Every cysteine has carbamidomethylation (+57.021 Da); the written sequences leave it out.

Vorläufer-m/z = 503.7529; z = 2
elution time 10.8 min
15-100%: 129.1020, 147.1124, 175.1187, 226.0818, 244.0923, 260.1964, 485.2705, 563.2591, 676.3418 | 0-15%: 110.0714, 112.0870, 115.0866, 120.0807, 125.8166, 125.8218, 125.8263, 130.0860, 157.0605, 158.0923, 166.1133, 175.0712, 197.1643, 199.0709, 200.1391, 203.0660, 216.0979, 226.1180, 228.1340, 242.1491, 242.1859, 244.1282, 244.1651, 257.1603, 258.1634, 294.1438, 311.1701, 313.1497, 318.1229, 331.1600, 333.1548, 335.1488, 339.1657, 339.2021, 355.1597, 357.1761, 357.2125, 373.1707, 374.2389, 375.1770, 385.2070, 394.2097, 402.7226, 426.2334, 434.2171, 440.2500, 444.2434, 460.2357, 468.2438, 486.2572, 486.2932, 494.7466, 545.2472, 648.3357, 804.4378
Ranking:
1. SDKLEVCR	99%
Elemental formula: C40H71N13O15S; Theoretical neutral mass: 1005.4913 Da; Precursor error: -0.1 ppm; Intensity explained: 31%; Bond coverage: 7 of 7; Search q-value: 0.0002; Species: Homo sapiens; Precursor neutral mass: 1005.491 Da; Residues whose order the peaks leave open: none
Peaks accounted for:
ion	m/z
Imm-R-NH3	112.0870
y1-NH3	158.0923
a2	175.0712
y1	175.1187
b2	203.0660
b3-H2O	313.1497
y2-NH3	318.1229
b3	331.1600
y2	335.1488
internal DKL	357.2125
y6-NH3²⁺	394.2097
y6²⁺	402.7226
b4-H2O	426.2334
y3	434.2171
b4	444.2434
y7²⁺	460.2357
internal DKLE	486.2572
precursor-H2O²⁺	494.7466
y4-H2O	545.2472
y4	563.2591
y5	676.3418
y6	804.4378

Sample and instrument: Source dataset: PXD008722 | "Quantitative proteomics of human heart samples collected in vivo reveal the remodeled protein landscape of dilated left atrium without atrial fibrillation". Sample from Homo sapiens. Sample details: material: right atrium biopsy; clinical group: mitral valve regurgitation; fraction: 11. Protein digestion was performed with trypsin. Instrument: Q Exactive, HCD.